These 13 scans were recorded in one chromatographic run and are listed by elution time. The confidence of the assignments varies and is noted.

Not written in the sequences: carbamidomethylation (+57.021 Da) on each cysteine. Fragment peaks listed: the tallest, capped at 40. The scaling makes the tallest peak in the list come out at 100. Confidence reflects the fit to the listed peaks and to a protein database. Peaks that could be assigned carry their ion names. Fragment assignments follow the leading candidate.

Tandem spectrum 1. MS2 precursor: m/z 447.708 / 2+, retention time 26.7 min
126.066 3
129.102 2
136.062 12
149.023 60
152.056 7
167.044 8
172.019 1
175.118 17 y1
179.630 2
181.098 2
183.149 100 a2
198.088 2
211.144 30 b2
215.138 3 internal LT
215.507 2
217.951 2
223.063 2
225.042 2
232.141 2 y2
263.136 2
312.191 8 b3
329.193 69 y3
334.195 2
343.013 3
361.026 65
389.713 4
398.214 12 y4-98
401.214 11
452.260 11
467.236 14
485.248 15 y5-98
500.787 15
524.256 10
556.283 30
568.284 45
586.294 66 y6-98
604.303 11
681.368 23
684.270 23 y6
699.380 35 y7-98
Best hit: PLTSS(ph)PGR (95%)

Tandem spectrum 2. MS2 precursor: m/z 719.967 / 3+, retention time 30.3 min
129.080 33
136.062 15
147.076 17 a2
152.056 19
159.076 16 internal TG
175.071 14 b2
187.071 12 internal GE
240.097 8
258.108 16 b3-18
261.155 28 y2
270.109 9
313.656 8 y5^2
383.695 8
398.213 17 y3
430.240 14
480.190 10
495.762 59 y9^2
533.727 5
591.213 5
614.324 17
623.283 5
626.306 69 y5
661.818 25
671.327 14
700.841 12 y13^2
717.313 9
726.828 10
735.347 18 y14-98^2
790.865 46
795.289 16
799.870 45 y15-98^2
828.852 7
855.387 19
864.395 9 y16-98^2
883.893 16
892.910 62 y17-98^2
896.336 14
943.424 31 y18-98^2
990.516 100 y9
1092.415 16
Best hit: SSTGEES(ph)GSEHPPAVPMHNK (90%); SSTGEESGS(ph)EHPPAVPMHNK (5%)

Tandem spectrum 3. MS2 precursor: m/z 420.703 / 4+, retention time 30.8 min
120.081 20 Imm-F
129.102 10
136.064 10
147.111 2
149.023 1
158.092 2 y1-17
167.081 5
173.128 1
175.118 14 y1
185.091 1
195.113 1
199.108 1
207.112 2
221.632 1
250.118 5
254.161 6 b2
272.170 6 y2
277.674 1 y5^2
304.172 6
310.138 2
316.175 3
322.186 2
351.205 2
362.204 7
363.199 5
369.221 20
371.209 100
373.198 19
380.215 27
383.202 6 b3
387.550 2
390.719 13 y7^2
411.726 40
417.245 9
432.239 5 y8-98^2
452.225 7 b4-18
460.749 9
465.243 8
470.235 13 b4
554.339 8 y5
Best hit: RPESFTT(ph)PEGPKPR picked at isotope +1 (60%)

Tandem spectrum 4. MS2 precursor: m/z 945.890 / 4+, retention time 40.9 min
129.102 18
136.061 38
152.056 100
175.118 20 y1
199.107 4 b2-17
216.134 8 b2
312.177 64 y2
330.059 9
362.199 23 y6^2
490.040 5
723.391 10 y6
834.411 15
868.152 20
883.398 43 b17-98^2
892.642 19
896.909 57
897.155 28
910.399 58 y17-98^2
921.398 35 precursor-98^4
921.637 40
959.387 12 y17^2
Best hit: KSS(ph)FNVSDVARPEAAGS(ph)PPEEGGCTEGT(ph)PAKDHR (20%); KSSFNVS(ph)DVARPEAAGS(ph)PPEEGGCTEGT(ph)PAKDHR (15%); KSS(ph)FNVSDVARPEAAGS(ph)PPEEGGCT(ph)EGTPAKDHR (5%); KSSFNVS(ph)DVARPEAAGS(ph)PPEEGGCT(ph)EGTPAKDHR (5%)

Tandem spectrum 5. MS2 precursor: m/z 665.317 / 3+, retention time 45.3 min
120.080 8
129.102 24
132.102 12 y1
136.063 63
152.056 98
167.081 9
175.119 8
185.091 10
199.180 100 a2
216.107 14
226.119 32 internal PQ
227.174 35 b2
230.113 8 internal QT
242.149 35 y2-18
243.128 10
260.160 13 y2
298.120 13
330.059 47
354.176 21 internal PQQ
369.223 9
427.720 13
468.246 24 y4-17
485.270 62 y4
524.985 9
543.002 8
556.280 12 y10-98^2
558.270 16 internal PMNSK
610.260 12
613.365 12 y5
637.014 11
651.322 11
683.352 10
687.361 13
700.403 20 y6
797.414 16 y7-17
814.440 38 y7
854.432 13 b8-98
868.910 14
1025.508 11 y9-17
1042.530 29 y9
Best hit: LLQTTNNS(ph)PMNSKPQQI (90%)

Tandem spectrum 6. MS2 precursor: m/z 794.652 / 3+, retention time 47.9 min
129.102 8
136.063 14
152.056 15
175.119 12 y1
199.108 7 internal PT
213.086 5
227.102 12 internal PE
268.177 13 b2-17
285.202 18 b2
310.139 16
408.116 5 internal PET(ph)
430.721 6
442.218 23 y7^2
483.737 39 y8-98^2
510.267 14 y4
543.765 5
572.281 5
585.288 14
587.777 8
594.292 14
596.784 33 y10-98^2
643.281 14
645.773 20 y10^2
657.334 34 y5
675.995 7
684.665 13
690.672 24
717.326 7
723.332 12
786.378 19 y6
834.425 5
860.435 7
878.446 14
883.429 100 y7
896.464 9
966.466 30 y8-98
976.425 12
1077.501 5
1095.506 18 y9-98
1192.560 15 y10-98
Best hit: KRPTS(ph)TSSS(ph)PET(ph)PEFSTFR (20%); KRPTSTS(ph)SS(ph)PET(ph)PEFSTFR (15%); KRPTSTSS(ph)S(ph)PET(ph)PEFSTFR (15%); KRPTST(ph)SSS(ph)PET(ph)PEFSTFR (10%)

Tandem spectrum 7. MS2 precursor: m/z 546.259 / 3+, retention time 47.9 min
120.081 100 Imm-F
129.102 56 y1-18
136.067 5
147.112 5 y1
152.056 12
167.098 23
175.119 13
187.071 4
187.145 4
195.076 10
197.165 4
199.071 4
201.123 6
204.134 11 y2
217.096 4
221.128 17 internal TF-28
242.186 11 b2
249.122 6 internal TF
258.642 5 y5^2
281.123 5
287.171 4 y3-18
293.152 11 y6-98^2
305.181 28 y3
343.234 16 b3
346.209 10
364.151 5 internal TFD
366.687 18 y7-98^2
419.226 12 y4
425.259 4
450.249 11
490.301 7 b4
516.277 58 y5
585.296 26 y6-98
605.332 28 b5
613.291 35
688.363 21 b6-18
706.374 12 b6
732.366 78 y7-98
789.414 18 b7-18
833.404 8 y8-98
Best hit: KLTFDTTFS(ph)PNTGK (99%)

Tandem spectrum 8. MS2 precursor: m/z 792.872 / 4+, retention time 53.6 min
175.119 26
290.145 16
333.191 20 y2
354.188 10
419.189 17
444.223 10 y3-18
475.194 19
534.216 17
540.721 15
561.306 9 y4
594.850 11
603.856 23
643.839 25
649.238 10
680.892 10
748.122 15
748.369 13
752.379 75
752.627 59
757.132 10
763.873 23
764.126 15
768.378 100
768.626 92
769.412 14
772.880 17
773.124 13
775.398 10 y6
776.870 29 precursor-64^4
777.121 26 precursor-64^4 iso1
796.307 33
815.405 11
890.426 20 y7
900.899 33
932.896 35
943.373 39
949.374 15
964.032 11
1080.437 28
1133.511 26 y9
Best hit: HLTEEPTKLM(ox)HNASDSEVDQDDVVEWK (60%)

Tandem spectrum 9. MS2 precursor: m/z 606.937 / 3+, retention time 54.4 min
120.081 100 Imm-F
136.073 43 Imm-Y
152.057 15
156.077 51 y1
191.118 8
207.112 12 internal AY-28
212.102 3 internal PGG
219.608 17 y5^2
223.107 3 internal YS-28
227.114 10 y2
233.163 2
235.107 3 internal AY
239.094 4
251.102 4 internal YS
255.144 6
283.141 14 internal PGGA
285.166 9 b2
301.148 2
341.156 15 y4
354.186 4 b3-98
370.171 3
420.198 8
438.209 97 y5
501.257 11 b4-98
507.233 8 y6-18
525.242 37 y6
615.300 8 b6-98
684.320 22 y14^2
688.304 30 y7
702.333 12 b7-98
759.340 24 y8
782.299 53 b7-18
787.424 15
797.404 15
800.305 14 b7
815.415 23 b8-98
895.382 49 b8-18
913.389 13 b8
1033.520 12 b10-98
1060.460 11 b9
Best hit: RQS(ph)FGGSLFAYSPGGAH (99%)

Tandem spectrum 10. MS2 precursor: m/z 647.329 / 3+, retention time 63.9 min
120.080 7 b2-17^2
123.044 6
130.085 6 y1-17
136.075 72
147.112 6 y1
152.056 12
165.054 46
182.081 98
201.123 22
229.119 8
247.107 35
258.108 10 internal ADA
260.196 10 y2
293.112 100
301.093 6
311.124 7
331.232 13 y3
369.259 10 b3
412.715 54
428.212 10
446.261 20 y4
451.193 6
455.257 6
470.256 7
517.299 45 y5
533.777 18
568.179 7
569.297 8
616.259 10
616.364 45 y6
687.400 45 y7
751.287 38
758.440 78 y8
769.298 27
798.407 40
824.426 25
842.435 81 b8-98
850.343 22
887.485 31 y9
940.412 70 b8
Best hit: RVLS(ph)TSTDLEAAVADALK (45%); RVLSTS(ph)TDLEAAVADALK (30%); RVLST(ph)STDLEAAVADALK (20%); RVLSTST(ph)DLEAAVADALK (5%)

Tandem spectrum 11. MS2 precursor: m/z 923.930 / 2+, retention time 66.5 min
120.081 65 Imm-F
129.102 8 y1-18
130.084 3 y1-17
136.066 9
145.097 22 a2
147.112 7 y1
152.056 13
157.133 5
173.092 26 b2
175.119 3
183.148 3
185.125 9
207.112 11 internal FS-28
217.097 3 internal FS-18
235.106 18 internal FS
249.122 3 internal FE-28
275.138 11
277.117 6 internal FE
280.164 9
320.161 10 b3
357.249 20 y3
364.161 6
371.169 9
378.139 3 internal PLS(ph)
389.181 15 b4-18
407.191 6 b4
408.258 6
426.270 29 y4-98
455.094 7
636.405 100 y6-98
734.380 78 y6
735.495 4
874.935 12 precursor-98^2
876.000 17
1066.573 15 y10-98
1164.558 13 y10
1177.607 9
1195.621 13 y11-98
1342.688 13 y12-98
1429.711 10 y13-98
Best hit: TAFSFEDDTVPLS(ph)PLK (99%)

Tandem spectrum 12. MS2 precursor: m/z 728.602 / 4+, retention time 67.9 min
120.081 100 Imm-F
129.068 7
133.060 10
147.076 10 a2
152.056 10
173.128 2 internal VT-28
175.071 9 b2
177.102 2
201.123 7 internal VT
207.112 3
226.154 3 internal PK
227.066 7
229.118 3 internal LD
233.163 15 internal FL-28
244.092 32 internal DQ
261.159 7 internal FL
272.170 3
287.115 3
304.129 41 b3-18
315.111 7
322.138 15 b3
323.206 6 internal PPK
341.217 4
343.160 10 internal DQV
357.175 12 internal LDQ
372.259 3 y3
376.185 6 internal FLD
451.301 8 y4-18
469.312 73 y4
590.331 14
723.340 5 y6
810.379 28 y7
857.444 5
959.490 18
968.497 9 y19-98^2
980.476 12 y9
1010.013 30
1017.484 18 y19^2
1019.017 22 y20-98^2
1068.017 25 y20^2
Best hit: SSFLDQVTGFLGEHGQLDGLSSS(ph)PPKK (70%); SSFLDQVTGFLGEHGQLDGLSS(ph)SPPKK (15%)

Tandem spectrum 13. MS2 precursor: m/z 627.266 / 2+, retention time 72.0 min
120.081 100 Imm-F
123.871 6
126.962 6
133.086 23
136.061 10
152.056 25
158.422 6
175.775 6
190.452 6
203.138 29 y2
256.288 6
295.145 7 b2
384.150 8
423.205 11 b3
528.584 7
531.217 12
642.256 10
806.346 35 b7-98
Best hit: FFQGS(ph)QEFLA (75%)

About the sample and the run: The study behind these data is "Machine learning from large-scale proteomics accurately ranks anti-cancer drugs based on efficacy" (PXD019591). The sample material stems from Homo sapiens. Recorded for this sample: material: cancer cell line. For digestion, trypsin was used. Acquisition was done on Q Exactive Plus.